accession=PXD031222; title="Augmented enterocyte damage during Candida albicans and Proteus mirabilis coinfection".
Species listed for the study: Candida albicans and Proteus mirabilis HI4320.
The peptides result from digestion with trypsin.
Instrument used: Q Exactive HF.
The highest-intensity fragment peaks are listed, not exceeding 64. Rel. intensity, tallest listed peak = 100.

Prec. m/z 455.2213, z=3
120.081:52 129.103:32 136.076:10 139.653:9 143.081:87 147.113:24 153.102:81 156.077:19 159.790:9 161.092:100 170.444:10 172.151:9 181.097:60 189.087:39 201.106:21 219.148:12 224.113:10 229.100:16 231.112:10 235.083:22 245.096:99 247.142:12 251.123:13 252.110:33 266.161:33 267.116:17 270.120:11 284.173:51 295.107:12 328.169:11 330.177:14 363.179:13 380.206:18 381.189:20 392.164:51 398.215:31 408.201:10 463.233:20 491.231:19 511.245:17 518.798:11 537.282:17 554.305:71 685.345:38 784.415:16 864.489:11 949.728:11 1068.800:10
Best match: STPM[Oxidation]FVMGVNHK
Probability correct: 0.98
Mods: oxidation on M4; Elemental formula: C59H94N16O17S2; Precursor error: -0.3 ppm; Share of listed intensity explained: 47%; Protein's organism: Proteus mirabilis; Termini: one end was not made by the enzyme
Ion assignments: 161.092 [a2+], 554.305 [y5+], 120.081 [Imm-F], 392.164 [int PM[Oxidation]F], 284.173 [y2+], 189.087 [b2+], 685.345 [y6+], 266.161 [y2-H2O+], 129.103 [y1-H2O+], 398.215 [y3+], 147.113 [y1+], 381.189 [y3-NH3+], 491.231 [int PM[Oxidation]FV], 380.206 [y3-H2O+], 537.282 [y5-NH3+], 784.415 [y7+], 408.201 [int GVNH]